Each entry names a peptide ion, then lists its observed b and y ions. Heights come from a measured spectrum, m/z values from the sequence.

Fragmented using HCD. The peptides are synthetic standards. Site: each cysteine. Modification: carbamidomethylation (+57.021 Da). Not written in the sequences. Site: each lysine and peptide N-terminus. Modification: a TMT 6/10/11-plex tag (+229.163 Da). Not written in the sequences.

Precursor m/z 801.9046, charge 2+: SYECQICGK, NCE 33
Peak: 317.20 / 63 <b1>
Peak: 376.28 / 28 <y1>
Peak: 433.30 / 60 <y2>
Peak: 480.27 / 32 <b2>
Peak: 497.75 / 2 <y6^2+>
Peak: 593.33 / 100 <y3>
Peak: 609.31 / 59 <b3>
Peak: 706.41 / 38 <y4>
Peak: 769.34 / 23 <b4>
Peak: 834.47 / 18 <y5>
Peak: 897.40 / 43 <b5>
Peak: 994.50 / 32 <y6>
Peak: 1010.48 / 29 <b6>
Peak: 1123.54 / 15 <y7>
Peak: 1170.51 / 12 <b7>
Peak: 1227.53 / 5 <b8>
Peak: 1286.61 / 16 <y8>

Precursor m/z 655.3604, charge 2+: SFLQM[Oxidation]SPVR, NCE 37
Peak: 175.12 / 100 <y1>
Peak: 274.19 / 3 <y2>
Peak: 317.20 / 49 <b1>
Peak: 371.24 / 58 <y3>
Peak: 458.27 / 35 <y4>
Peak: 464.27 / 64 <b2>
Peak: 577.35 / 79 <b3>
Peak: 705.41 / 85 <b4>
Peak: 733.37 / 3 <y6>
Peak: 846.45 / 6 <y7>
Peak: 852.45 / 9 <b5>
Peak: 939.48 / 12 <b6>
Peak: 993.52 / 4 <y8>
Peak: 1135.60 / 4 <b8>

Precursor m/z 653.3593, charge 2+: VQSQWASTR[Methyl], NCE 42
Peak: 189.13 / 100 <y1>
Peak: 290.18 / 10 <y2>
Peak: 329.24 / 69 <b1>
Peak: 377.21 / 11 <y3>
Peak: 425.21 / 1 <y7^2+>
Peak: 448.25 / 14 <y4>
Peak: 457.30 / 46 <b2>
Peak: 544.33 / 23 <b3>
Peak: 634.33 / 12 <y5>
Peak: 672.39 / 71 <b4>
Peak: 762.39 / 7 <y6>
Peak: 849.42 / 15 <y7>
Peak: 858.47 / 20 <b5>
Peak: 929.50 / 13 <b6>
Peak: 977.48 / 23 <y8>
Peak: 1016.54 / 5 <b7>
Peak: 1117.58 / 2 <b8>

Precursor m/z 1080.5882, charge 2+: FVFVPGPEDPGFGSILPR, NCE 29
Peak: 175.12 / 3 <y1>
Peak: 272.17 / 3 <y2>
Peak: 377.24 / 10 <b1>
Peak: 476.31 / 16 <b2>
Peak: 623.38 / 39 <b3>
Peak: 719.87 / 5 <y14^2+>
Peak: 722.44 / 92 <b4>
Peak: 769.40 / 2 <y15^2+>
Peak: 876.52 / 4 <b6>
Peak: 943.54 / 100 <y9>
Peak: 1058.56 / 7 <y10>
Peak: 1217.64 / 43 <b9>
Peak: 1284.66 / 3 <y12>
Peak: 1314.69 / 5 <b10>
Peak: 1341.68 / 5 <y13>
Peak: 1438.73 / 83 <y14>
Peak: 1537.80 / 6 <y15>
Peak: 1684.87 / 8 <y16>
Peak: 1783.94 / 4 <y17>